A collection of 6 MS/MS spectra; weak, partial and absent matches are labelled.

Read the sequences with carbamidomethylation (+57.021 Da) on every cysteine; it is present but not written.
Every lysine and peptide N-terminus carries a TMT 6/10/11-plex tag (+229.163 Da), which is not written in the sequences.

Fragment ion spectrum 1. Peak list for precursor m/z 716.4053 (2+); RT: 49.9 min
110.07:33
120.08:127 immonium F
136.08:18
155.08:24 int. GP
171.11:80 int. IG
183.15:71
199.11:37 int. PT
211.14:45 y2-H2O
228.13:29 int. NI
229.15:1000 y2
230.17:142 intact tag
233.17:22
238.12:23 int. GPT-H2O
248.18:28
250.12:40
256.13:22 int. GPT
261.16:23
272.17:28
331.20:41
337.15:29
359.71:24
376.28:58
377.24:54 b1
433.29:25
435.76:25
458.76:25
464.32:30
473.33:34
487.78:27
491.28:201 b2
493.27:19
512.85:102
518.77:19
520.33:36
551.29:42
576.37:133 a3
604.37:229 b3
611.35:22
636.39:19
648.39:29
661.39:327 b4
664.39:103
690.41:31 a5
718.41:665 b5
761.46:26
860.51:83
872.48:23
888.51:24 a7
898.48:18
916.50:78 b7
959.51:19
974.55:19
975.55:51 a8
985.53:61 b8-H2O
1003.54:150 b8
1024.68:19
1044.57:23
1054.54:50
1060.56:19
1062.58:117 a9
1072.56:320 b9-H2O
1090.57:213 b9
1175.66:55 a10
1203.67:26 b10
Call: FNIGGPTSSIPI, 99%
PTMs: only the fixed ones | Theoretical neutral mass: 1430.7972 Da | Explained intensity: 77% | Precursor neutral mass: 1430.796 Da | Termini: one end was not made by the enzyme | Residues the ladder does not order: P6-T7, P11-I12

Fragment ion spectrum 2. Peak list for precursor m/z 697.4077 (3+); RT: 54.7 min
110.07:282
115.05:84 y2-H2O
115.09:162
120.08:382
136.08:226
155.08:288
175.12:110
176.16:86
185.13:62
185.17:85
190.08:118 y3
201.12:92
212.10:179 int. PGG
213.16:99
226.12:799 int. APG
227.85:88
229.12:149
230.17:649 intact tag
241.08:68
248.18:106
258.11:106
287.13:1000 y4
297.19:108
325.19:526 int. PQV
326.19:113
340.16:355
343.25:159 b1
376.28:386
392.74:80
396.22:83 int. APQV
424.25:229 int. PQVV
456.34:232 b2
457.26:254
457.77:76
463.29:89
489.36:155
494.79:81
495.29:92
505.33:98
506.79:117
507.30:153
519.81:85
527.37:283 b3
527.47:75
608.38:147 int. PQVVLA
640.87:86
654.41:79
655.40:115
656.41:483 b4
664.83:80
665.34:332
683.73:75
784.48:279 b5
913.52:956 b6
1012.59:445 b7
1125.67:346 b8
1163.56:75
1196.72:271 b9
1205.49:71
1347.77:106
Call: LLAEQEVLAPQVVLAPGGG, 99%
PTMs: only the fixed ones | Theoretical neutral mass: 2089.1986 Da | Explained intensity: 56% | Precursor neutral mass: 2089.201 Da | Termini: one end was not made by the enzyme | Residues the ladder does not order: P10-A15

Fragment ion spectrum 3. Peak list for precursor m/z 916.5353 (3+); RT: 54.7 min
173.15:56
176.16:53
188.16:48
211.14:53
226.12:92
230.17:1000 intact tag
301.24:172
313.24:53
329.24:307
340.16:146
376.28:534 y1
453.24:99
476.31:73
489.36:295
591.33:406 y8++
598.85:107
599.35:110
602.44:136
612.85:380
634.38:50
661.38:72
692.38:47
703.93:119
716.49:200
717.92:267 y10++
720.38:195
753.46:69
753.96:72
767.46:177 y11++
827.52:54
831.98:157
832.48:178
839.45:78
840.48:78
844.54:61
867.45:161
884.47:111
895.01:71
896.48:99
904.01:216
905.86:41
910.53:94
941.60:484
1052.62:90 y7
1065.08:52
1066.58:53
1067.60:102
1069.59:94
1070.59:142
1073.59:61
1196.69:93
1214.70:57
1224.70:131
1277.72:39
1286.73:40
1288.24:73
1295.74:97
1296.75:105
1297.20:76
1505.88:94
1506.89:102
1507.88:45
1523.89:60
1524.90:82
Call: EDVGPGKAVPREELFVTSK with an M+2 precursor, 40%; else VRETVALELSYVNSNLQLLK, 15%
Precursor neutral mass: 2746.584 Da (M+2 peak)

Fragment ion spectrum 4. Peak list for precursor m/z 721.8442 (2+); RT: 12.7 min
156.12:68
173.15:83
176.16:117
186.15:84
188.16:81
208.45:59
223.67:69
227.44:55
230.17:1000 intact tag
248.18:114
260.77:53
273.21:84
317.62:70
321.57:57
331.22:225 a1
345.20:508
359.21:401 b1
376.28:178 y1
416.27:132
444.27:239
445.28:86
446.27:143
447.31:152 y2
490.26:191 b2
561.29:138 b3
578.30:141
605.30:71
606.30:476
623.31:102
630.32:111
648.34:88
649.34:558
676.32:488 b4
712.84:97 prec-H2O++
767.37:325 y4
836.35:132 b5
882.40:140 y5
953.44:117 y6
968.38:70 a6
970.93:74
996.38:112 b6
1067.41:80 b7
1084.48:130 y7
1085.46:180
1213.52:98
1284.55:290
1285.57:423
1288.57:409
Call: EMADCCAK, 99%
PTMs: only the fixed ones | Theoretical neutral mass: 1441.6769 Da | Explained intensity: 44% | Precursor neutral mass: 1441.674 Da | Termini: one end was not made by the enzyme | Residues the ladder does not order: none

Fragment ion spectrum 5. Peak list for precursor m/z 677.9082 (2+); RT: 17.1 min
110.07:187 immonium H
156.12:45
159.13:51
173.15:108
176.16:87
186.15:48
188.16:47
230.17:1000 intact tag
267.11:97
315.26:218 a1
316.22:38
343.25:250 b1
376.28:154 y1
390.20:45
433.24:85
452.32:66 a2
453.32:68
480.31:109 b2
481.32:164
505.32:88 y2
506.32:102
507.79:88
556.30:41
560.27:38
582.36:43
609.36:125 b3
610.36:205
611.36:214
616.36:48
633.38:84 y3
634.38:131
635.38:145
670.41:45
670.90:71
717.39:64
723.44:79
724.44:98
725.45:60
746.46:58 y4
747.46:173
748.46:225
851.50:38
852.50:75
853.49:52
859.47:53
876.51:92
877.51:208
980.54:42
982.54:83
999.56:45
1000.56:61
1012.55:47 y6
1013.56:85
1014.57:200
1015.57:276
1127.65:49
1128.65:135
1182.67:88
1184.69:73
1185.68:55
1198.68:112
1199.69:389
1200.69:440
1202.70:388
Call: LHELQEK, 75%
Precursor neutral mass: 1353.802 Da

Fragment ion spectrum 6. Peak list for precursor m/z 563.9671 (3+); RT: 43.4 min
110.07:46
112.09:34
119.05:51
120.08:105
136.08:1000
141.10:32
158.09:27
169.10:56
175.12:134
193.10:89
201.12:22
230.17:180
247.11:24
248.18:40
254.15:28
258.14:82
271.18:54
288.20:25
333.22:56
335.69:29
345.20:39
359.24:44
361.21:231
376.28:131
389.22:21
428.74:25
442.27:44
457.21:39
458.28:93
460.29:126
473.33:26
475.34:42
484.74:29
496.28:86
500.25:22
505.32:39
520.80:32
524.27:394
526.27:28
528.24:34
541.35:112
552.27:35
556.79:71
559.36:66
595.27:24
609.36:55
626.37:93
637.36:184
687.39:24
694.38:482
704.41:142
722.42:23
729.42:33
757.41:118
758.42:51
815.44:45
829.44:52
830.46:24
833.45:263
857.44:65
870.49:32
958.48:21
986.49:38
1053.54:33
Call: unidentified
Precursor neutral mass: 1688.879 Da

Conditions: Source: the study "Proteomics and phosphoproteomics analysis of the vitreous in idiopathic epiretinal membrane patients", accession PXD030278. Origin (species): Homo sapiens. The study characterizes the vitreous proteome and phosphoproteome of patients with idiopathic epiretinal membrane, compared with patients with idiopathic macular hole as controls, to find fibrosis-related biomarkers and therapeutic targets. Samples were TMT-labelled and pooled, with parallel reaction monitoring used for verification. Conditions of this sample: material: vitreous humor. The digest was prepared with trypsin. Fragmentation was carried out by HCD, with Orbitrap Exploris 480 as the instrument.